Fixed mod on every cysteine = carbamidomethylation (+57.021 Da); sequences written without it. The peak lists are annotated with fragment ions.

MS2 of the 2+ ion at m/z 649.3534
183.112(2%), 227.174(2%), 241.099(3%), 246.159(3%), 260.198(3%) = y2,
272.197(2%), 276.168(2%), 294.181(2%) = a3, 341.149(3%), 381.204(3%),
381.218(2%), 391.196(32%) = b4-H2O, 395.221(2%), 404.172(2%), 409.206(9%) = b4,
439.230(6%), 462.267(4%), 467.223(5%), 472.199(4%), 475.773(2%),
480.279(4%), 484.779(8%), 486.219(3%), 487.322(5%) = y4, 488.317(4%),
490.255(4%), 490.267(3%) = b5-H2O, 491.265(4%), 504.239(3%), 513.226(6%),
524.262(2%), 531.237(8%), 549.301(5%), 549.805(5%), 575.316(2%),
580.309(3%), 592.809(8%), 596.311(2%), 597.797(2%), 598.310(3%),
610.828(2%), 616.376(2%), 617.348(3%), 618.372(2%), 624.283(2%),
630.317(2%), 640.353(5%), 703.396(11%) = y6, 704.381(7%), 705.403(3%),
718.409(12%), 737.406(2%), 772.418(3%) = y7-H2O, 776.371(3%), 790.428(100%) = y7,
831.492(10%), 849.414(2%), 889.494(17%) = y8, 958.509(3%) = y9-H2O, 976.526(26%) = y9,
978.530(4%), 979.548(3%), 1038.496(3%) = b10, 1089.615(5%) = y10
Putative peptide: (pyro)-EPISVSSEQVLK
Confidence: 70%
Precursor neutral mass: 1296.692 Da

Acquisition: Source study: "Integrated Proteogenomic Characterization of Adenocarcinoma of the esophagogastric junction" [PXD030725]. Derived from Homo sapiens. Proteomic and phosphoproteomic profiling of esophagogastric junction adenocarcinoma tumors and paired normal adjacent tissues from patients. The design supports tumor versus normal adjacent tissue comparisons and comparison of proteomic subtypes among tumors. Cleaved with trypsin. MS used: autoflex.